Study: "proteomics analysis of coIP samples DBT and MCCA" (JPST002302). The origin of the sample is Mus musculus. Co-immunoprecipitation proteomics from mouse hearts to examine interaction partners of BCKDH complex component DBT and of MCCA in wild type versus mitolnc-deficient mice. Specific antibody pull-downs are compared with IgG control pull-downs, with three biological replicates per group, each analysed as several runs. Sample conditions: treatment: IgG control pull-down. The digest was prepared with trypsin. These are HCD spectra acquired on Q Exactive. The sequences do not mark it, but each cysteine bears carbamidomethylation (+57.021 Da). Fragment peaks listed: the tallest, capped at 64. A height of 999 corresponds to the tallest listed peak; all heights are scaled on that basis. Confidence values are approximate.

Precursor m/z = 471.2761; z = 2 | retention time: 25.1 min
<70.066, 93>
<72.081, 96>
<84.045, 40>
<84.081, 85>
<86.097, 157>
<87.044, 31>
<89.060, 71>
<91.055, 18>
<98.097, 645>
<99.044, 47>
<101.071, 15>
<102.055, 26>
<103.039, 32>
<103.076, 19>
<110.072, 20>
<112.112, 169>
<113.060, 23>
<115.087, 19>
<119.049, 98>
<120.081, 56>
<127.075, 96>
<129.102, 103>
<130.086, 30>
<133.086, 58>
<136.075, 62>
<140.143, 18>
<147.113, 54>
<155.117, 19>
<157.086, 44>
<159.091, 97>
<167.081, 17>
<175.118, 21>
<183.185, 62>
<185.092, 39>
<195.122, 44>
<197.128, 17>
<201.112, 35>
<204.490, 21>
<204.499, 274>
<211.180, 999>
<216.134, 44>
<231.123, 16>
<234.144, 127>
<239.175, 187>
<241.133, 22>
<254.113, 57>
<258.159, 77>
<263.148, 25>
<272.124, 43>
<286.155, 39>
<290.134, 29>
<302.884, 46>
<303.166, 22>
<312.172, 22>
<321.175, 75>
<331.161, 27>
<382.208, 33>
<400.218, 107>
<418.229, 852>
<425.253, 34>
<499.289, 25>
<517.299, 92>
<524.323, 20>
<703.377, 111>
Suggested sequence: [Delta:H(2)C(2)]-LVWVPSSK (highly likely)
PTMs: an acetaldehyde adduct on the N-terminus | Calculated mass: 940.5382 Da | Precursor mass error: -0.6 ppm | Observed mass: 940.538 Da | Order not shown by the fragments: L1-V2
Fragment ions:
<70.066, 93> [Imm-P]
<72.081, 96> [Imm-V]
<84.045, 40> [n/a]
<84.081, 85> [Imm-K-17]
<86.097, 157> [Imm-L/I]
<87.044, 31> [n/a]
<89.060, 71> [n/a]
<91.055, 18> [n/a]
<98.097, 645> [n/a]
<99.044, 47> [n/a]
<101.071, 15> [n/a]
<102.055, 26> [n/a]
<103.039, 32> [n/a]
<103.076, 19> [n/a]
<110.072, 20> [n/a]
<112.112, 169> [a_1]
<113.060, 23> [n/a]
<115.087, 19> [n/a]
<119.049, 98> [n/a]
<120.081, 56> [n/a]
<127.075, 96> [n/a]
<129.102, 103> [y_1-18]
<130.086, 30> [y_1-17]
<133.086, 58> [n/a]
<136.075, 62> [n/a]
<140.143, 18> [n/a]
<147.113, 54> [y_1]
<155.117, 19> [n/a]
<157.086, 44> [n/a]
<159.091, 97> [Imm-W]
<167.081, 17> [int PS-18]
<175.118, 21> [n/a]
<183.185, 62> [n/a]
<185.092, 39> [int PS]
<195.122, 44> [n/a]
<197.128, 17> [int VP]
<201.112, 35> [n/a]
<204.490, 21> [n/a]
<204.499, 274> [n/a]
<211.180, 999> [a_2]
<216.134, 44> [y_2-18]
<231.123, 16> [n/a]
<234.144, 127> [y_2]
<239.175, 187> [b_2]
<241.133, 22> [n/a]
<254.113, 57> [int PSS-18]
<258.159, 77> [int VW-28]
<263.148, 25> [n/a]
<272.124, 43> [int PSS]
<286.155, 39> [int VW]
<290.134, 29> [n/a]
<302.884, 46> [n/a]
<303.166, 22> [y_3-18]
<312.172, 22> [n/a]
<321.175, 75> [y_3]
<331.161, 27> [n/a]
<382.208, 33> [n/a]
<400.218, 107> [y_4-18]
<418.229, 852> [y_4]
<425.253, 34> [b_3]
<499.289, 25> [y_5-18]
<517.299, 92> [y_5]
<524.323, 20> [b_4]
<703.377, 111> [y_6]